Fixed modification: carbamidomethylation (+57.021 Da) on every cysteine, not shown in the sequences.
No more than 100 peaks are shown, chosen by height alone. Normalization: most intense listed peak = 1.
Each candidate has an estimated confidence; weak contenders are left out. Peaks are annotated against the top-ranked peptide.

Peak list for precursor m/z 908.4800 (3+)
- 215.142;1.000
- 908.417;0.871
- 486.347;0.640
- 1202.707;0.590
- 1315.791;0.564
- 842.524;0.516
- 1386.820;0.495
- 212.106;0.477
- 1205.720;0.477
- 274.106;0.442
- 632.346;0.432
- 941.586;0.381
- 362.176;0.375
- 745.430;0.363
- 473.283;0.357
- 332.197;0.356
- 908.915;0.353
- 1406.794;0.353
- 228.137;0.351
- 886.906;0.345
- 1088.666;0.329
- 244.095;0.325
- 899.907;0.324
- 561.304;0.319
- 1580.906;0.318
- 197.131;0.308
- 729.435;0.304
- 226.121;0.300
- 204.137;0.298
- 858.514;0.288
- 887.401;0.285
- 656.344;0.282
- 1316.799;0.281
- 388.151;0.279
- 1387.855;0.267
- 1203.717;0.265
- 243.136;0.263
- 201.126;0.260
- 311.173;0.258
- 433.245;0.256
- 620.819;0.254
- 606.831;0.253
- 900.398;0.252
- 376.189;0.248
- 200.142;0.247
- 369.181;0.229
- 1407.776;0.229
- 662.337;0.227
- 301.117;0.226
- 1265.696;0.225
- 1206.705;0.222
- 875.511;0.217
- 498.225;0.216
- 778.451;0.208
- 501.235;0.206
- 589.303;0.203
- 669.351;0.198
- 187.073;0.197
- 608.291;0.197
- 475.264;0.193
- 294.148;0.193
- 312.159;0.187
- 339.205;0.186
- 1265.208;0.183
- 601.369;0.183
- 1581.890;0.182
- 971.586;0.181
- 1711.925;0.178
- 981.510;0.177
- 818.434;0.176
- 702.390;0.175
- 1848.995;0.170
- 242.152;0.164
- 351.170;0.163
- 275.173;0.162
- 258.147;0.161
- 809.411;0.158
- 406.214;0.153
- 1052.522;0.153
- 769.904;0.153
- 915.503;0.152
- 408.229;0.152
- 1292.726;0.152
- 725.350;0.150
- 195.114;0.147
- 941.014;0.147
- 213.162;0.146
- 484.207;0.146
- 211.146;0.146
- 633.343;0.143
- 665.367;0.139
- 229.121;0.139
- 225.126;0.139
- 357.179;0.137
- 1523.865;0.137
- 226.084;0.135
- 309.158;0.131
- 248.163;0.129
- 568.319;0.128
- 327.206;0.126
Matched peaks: 204.14 is y2+ +GK, 275.17 is y3+ +A, 332.20 is y4+ +G, 433.25 is y5+ +T, 561.30 is y7+ +GA, 632.35 is y8+ +A, 745.43 is y9+ +I, 858.51 is y10+ +L, 971.59 is y11+ +L, 1205.72 is y13+ +PH, 1406.79 is y15+ +NS, 941.01 is y19++, 243.14 is b2+ +EI, 258.15 is y3-NH3+, 225.13 is b2-H2O+, 312.16 is b3-H2O+, 369.18 is b4-H2O+, 498.23 is b5-H2O+, 725.35 is b7-H2O+, 215.14 is a2+, 242.15 is internal IAG, 274.11 is internal SGE, 301.12 is internal GEN, 327.21 is internal NIV, 357.18 is internal ENI, 362.18 is internal VFD, 376.19 is internal FDL, 388.15 is internal SGEN, 475.26 is internal IVFD, 633.34 is y8+ 13C, 1206.71 is y13+ 13C, 1407.78 is y15+ 13C
Call: EISGENIVFDLVNSPHLLIAGATGAGK isolated at M+1 (prob. 75%) or EISGENIVFDLVN[Deamidated]SPHLLIAGATGAGK (prob. 10%) or none of these (prob. 15%)

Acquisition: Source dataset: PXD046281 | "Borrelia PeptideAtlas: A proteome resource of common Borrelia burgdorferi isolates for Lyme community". The sample was obtained from Borreliella burgdorferi. Experimental condition: strain: B31; time: stationary phase; method: Q Exactive.